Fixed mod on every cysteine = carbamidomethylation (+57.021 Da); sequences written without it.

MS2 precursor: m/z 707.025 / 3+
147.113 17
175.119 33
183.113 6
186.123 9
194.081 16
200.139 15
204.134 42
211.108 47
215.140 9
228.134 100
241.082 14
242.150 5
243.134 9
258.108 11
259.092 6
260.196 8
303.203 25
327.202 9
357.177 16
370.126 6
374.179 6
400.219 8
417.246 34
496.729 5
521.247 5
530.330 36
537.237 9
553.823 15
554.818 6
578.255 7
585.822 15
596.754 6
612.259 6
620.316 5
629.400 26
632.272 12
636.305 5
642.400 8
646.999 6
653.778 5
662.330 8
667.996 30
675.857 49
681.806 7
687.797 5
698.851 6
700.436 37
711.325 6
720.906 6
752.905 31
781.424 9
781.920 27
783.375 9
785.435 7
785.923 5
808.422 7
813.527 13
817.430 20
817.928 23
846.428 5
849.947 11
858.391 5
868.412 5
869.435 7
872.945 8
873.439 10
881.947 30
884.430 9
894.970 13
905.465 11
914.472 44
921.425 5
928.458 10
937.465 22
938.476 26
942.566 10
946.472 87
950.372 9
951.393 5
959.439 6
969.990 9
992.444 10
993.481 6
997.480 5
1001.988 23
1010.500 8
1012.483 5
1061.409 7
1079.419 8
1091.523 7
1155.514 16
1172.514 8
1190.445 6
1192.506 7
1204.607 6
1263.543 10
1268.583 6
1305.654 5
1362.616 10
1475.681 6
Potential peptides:
1) VQEEEGK[Methyl]TM[Oxidation]DELAVLNVGK, probability 65%
2) VQEEEGKTM[Oxidation]D[Methyl]ELAVLNVGK, probability 15%
3) anything else, probability 20%
Same sequence; the site is what is uncertain.
Protein's organism: Ectocarpus siliculosus | Neutral mass: 2118.053 Da
Peak assignments under the best match:
- 147.113: y1 +K
- 204.134: y2 +G
- 303.203: y3 +V
- 417.246: y4 +N
- 530.330: y5 +L
- 629.400: y6 +V
- 700.436: y7 +A
- 813.527: y8 +L
- 942.566: y9 +E
- 752.905: y14++
- 817.430: y15++ +E
- 881.947: y16++ +E
- 946.472: y17++ +E
- 1010.500: y18++ +Q
- 228.134: b2 +VQ
- 357.177: b3 +E
- 653.778: b11++
- 186.123: y2-H2O
- 400.219: y4-NH3
- 720.906: y14-CH4SO++
- 808.422: y15-H2O++
- 849.947: y16-CH4SO++
- 872.945: y16-H2O++
- 873.439: y16-NH3++
- 914.472: y17-CH4SO++
- 937.465: y17-H2O++
- 1001.988: y18-NH3++
- 211.108: b2-NH3
- 200.139: a2
- 215.140: int(EL-CO)
- 241.082: int(EE-H2O)
- 243.134: int(EL)
- 258.108: int(QE)
- 259.092: int(EE)
- 327.202: int(VLN)
- 817.928: y15++ iso1

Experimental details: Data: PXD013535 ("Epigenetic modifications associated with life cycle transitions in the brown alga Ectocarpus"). The sample is from Ectocarpus siliculosus. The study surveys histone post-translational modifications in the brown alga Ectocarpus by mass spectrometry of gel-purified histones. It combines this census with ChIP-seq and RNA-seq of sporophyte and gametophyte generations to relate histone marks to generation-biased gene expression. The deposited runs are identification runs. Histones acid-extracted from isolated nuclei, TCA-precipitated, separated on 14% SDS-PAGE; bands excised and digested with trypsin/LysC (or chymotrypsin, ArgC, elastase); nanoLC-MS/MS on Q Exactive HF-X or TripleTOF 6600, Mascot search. Proteolysis: trypsin. Instrument used: Q Exactive HF-X. Fragmentation used: HCD.